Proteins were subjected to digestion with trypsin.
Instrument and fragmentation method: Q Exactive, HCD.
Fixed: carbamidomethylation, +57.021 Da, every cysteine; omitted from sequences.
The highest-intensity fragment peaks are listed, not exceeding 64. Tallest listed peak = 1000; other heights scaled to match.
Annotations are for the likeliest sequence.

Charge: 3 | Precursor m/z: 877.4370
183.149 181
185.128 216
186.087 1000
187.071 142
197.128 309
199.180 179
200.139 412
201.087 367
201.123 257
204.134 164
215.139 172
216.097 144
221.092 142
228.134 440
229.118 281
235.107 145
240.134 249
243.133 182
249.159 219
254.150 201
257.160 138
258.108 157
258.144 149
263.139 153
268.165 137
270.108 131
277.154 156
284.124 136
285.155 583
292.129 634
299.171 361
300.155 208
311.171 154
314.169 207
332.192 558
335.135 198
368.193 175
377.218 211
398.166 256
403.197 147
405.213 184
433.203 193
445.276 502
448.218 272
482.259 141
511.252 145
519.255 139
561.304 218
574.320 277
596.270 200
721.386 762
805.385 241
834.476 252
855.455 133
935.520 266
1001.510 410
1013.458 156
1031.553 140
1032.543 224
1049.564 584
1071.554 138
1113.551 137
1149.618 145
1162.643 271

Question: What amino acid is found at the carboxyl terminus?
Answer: Lysine (K).

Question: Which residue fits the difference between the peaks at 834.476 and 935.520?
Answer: The residue mass of threonine (T) is 101.048, which matches the gap of 101.044.

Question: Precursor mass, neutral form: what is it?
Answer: 2629.289 Da, i.e. (m/z − 1.00728) × 3.

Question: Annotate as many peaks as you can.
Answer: b2 at 186.087, y6 at 721.386, internal GYA at 292.129, y9 at 1049.564, b3 at 285.155, y3 at 332.192, y4 at 445.276, internal AIN at 299.171, y5 at 574.320, b4 at 448.218, y10 at 1162.643, y8 at 935.520, y7 at 834.476, y9-17 at 1032.543, b5 at 561.304, internal ELG at 300.155, internal IAE at 314.169, internal AEG at 258.108, y2-17 at 258.144, y9-18 at 1031.553, a3 at 257.160

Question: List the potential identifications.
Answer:
* GQVYIAEGYASEEAINTLFELGQK - 99%